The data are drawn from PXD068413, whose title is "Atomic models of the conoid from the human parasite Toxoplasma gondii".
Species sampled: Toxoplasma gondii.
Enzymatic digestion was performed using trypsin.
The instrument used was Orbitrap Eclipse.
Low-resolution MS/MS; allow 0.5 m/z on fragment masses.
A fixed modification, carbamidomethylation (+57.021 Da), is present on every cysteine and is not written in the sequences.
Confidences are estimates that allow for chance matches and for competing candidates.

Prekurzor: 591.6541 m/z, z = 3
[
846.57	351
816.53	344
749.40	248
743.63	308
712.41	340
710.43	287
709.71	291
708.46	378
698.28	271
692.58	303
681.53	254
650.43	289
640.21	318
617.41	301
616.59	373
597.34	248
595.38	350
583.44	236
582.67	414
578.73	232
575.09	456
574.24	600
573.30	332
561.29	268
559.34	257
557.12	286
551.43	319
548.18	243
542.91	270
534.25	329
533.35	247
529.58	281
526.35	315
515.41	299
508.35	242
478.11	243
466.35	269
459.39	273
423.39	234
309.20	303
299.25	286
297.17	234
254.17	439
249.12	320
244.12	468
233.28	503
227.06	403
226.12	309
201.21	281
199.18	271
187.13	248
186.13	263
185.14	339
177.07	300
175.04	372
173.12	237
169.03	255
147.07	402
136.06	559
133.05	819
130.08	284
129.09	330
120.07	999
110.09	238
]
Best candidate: EILPAQGGADLLSYTPK (prob. 0.99)
Mods: none; Molecular formula: C80H129N19O26; Precursor mass error: +2.7 ppm; Matched intensity: 17%; Bonds covered: 7 of 16; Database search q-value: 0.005; Taxon: Toxoplasma gondii; Measured neutral mass: 1771.940 Da; Order not shown by the fragments: E1-Q6, G7-L11
Peak assignments: 147.07 -> y1+ | 244.12 -> y2+ | 173.12 -> y3++ | 508.35 -> y4+ | 595.38 -> y5+ | 708.46 -> y6+ | 561.29 -> y11++ | 129.09 -> y1-H2O+ | 226.12 -> y2-H2O+ | 136.06 -> immonium Y